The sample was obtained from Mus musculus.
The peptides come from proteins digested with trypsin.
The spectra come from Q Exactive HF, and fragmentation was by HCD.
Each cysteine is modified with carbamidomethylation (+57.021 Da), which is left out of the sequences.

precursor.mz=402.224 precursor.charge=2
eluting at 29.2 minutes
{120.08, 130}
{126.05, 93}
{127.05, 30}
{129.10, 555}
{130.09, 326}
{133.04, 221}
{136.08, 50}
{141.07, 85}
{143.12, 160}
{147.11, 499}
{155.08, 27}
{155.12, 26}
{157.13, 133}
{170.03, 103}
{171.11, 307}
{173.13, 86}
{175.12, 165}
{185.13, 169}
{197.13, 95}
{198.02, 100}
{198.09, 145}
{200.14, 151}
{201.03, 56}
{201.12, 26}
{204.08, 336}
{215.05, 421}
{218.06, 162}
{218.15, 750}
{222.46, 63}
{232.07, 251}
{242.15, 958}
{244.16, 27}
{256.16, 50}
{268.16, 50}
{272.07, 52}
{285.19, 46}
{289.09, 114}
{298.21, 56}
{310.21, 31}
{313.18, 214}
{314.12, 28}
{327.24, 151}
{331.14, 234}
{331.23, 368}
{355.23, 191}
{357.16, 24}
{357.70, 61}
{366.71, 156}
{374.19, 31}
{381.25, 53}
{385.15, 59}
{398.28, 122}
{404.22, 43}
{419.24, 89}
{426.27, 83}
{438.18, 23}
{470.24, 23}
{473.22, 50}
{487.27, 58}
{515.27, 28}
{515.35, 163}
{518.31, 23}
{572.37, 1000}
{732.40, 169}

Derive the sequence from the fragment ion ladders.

The neutral mass of the precursor (m/z 402.224, 2+) is 802.433 Da.

From the C-terminus, the y series, with water plus one proton (19.018) as its origin:
y1 147.11: +128.09 = K
y2 218.15: +71.04 = A
y3 331.23: +113.08 = L/I
y5 515.35: +184.12 = tentatively A + L/I, order unknown
y6 572.37: +57.02 = G
y7 732.40: +160.03 = C(+57.02)
Intact peptide (MH+) less the final y ion: 71.04 = A

b series, N-terminal residue first, counted from a proton (1.007):
b2 232.07: +231.06 = tentatively A + C(+57.02), order unknown
b3 289.09: +57.02 = G
b5 473.22: +184.13 = tentatively A + L/I, order unknown
Taking water and the last b ion from MH+ leaves 312.21 = tentatively R + R

Combined: ACG[184.13 Da]LAK. These steps give only the mass of each gap. Any L could be I.

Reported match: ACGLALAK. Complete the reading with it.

Gap 184.13 -> LA (184.121)
Whole peptide: calculated 802.437 Da, measured 802.433.

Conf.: 99%
Fragment matches: 572.37 [y(6)+], 242.15 [internal-GLA], 218.15 [y(2)+], 129.10 [y(1)-H2O+], 147.11 [y(1)+], 331.23 [y(3)+], 204.08 [a(2)+], 130.09 [y(1)-NH3+], 232.07 [b(2)+], 331.14 [internal-CGL], 133.04 [imm(C(cam))], 355.23 [internal-GLAL], 732.40 [y(7)+], 515.35 [y(5)+], 366.71 [y(7)++], 200.14 [y(2)-H2O+], 289.09 [b(3)+], 298.21 [internal-LAL], 256.16 [internal-ALA], 473.22 [b(5)+], 201.12 [y(2)-NH3+]